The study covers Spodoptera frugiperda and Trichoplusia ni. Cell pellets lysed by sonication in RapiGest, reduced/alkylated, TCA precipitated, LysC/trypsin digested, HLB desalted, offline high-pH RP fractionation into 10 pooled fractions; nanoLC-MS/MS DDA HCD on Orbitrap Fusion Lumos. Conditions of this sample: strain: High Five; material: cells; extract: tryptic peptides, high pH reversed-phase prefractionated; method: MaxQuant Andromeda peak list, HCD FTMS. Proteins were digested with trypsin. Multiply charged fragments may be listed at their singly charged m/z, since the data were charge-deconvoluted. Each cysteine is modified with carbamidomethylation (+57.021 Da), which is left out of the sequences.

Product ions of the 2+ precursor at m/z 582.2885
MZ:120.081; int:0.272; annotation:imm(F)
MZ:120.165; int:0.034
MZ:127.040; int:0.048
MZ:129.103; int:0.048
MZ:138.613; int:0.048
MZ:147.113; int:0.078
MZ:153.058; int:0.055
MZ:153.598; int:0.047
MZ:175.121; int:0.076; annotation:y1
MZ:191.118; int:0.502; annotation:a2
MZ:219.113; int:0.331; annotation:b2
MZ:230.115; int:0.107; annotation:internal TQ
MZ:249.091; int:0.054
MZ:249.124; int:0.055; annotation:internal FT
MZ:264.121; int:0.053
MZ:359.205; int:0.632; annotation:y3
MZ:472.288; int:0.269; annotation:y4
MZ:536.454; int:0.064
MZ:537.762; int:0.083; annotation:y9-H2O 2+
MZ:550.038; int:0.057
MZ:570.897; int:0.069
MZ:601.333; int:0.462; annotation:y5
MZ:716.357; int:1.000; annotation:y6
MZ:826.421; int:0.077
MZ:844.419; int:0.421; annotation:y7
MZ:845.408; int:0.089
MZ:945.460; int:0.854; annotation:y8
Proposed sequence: AFTQDELPSR, 99%
Molecular formula: C50H78N14O18; Error: +0.5 ppm; Intensity explained: 86%; Bond coverage: 7 of 9; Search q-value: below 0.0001; Precursor neutral mass: 1162.562 Da